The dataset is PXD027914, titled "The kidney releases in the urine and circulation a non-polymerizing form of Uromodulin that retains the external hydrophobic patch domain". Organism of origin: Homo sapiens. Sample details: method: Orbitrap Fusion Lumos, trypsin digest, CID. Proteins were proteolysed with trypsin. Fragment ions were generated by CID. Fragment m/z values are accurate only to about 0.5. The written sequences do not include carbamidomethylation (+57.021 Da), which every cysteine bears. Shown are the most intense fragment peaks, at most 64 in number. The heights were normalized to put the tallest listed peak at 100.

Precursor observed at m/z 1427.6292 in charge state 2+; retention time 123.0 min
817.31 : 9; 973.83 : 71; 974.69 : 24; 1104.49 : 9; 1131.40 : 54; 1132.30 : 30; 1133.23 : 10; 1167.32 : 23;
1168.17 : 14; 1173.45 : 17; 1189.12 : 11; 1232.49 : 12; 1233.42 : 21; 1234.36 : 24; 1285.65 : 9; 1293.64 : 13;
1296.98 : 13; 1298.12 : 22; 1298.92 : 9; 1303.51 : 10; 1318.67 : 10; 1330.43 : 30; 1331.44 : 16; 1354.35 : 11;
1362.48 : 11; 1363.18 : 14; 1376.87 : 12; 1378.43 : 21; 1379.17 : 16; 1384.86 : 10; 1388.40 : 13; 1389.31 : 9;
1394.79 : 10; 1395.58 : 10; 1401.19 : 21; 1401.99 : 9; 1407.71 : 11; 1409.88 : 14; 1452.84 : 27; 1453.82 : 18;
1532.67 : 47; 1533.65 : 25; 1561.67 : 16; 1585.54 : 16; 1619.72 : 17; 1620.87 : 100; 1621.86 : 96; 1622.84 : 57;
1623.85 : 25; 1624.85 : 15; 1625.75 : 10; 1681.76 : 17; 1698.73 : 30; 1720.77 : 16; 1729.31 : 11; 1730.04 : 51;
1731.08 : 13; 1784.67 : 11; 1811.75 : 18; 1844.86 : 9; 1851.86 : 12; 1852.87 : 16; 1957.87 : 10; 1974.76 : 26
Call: FAGNYDLVYLHCEVYLCDTMNEK
Match confidence: probable, 90%
Lower-ranked matches: none close
Modifications: only the fixed ones; Theoretical neutral mass: 2853.2448 Da; Matched intensity: 12%; Cleavages seen: 8 of 22; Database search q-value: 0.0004; Source protein: Uromodulin (UMOD, P07911); Position in protein: 555-577
Peaks accounted for: y9 (1173.45), y12 (1561.67), y13 (1698.73), y14 (1811.75), y15 (1974.76), y21++ (1318.67), b11 (1293.64), b14 (1681.76), b15 (1844.86), b16 (1957.87)